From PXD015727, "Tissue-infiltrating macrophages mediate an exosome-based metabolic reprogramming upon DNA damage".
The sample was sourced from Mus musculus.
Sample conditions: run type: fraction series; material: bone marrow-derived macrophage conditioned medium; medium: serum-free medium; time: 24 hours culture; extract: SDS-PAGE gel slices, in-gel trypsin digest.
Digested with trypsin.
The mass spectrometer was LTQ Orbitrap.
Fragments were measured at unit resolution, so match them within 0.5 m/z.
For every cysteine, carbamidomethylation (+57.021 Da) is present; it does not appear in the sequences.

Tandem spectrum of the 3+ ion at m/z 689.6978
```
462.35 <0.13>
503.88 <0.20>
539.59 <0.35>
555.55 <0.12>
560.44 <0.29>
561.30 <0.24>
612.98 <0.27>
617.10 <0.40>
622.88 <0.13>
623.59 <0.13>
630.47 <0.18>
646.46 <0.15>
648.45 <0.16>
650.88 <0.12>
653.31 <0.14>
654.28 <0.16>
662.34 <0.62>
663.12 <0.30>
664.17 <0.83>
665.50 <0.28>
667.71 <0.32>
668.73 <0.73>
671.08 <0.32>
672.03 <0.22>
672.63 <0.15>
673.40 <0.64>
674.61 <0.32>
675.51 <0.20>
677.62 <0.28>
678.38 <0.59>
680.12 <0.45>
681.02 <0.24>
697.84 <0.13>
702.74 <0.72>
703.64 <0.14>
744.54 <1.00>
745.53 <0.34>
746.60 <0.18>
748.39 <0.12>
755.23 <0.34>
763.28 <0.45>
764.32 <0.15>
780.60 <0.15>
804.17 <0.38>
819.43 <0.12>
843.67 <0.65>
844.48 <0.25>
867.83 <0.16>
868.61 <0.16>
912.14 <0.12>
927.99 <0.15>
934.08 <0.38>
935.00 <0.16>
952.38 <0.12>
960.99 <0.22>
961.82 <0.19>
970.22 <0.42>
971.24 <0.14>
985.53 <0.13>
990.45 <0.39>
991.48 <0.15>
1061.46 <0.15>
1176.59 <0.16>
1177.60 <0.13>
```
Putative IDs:
* KEM[Oxidation]SGDVKDAFVAIVQSVK, probability 0.99
PTMs: oxidation on M3 | Calculated monoisotopic mass: 2066.0718 Da | Intensity explained: 51% | Bond coverage: 12 of 18 | Source protein: Annexin A6 (Anxa6, P14824) | Location: 580-598 | Measured neutral mass: 2066.072 Da
Marked peaks:
560.44,y(5)
673.40,y(6)
744.54,y(7)
843.67,y(8)
990.45,y(9)
1061.46,y(10)
1176.59,y(11)
702.74,y(13)^2+
970.22,y(18)^2+
664.17,b(6)
763.28,b(7)
503.88,b(9)^2+
539.59,b(10)^2+
612.98,b(11)^2+
662.34,b(12)^2+
697.84,b(13)^2+
804.17,b(15)^2+
867.83,b(16)^2+
653.31,y(12)^2+ or b(12)-H2O^2+
960.99,b(18)^2+ or y(18)-H2O^2+
745.53,y(7) 13C
764.32,b(7) 13C
844.48,y(8) 13C
991.48,y(9) 13C
1177.60,y(11) 13C